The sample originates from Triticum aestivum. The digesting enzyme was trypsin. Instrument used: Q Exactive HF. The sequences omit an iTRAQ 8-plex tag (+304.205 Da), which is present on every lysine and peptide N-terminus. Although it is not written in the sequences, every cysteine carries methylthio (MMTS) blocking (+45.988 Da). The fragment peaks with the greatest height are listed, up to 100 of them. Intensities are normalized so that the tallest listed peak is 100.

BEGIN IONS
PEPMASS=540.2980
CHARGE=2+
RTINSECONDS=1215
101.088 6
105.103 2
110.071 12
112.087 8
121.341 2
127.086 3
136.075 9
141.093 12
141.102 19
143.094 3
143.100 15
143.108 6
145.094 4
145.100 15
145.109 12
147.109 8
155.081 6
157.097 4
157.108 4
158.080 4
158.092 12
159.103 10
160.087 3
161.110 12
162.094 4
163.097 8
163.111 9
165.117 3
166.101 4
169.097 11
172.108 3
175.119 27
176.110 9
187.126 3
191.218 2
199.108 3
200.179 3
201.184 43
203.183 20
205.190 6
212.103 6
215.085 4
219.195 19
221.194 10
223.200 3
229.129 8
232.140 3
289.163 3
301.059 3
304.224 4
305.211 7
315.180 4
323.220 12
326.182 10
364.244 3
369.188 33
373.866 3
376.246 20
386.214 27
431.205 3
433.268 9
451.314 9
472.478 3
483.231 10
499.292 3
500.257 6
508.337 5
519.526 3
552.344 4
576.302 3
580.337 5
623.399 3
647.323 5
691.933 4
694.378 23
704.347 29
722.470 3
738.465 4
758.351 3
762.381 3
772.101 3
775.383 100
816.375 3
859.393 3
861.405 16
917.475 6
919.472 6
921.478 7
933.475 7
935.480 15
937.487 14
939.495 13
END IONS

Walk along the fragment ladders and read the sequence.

Precursor m/z 540.2980 at 2+ works out to 1078.581 Da neutral mass.

For the y series, read from the C-terminus and start from water plus a proton (19.018):
y1 175.119: +156.101 = R
y2 232.140: +57.021 = G
y3 289.163: +57.023 = G
y4 386.214: +97.051 = P
y5 500.257: +114.043 = N
y6 647.323: +147.066 = F
y7 704.347: +57.024 = G
Taking the last y ion from MH+ leaves 375.24 = A with the terminal +304.21

b ladder, starting at 1.007 for a proton, read from the N-terminus:
b1 376.246: +375.239 = A with the terminal +304.21
b2 433.268: +57.022 = G
b3 580.337: +147.069 = F
b4 694.378: +114.041 = N

Assigned peptide AGFNPGGR, theoretical mass 1078.583 Da.

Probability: 99%
Peak identities:
175.119  y1
232.140  y2
289.163  y3
386.214  y4
500.257  y5
647.323  y6
704.347  y7
376.246  b1
433.268  b2
580.337  b3
694.378  b4
157.108  y1-H2O
158.092  y1-NH3
369.188  y4-NH3
483.231  y5-NH3
552.344  a3
212.103  int(PGG)
112.087  imm. R-NH3
305.211  whole tag